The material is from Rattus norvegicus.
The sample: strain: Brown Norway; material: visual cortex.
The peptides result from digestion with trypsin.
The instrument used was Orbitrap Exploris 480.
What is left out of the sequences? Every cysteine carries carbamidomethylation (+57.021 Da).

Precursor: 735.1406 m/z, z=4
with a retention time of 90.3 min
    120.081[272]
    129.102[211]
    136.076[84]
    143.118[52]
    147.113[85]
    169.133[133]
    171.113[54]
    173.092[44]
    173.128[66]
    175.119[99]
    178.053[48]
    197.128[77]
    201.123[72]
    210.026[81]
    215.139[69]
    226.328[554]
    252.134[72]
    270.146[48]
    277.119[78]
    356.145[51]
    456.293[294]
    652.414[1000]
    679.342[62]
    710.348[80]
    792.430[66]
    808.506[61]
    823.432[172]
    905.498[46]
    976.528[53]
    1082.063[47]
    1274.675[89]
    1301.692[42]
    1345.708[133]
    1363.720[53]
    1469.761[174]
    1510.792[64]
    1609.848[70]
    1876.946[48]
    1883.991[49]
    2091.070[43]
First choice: HKSEVEIPATVTAFVFEEDGVPVPALR (confidence 0.90)
Taxon: Rattus norvegicus; Observed mass: 2936.533 Da; Stretches of unproven order: H1-E6, P8-A13, F16-D19, G20-V21, P22-V23, P24-L26
Fragment assignments:
y6	652.414
y4	456.293
imm F	120.081
b7	823.432
b13-18	1345.708
int VP-28	169.133
y1	175.119
b12-18	1274.675
b6	710.348
int FE	277.119
int VP	197.128
int PAT-18	252.134
int TV	201.123
b15	1609.848
int TV-28	173.128
b14	1510.792
y8	808.506
b13	1363.720
int PAT	270.146
int AT	173.092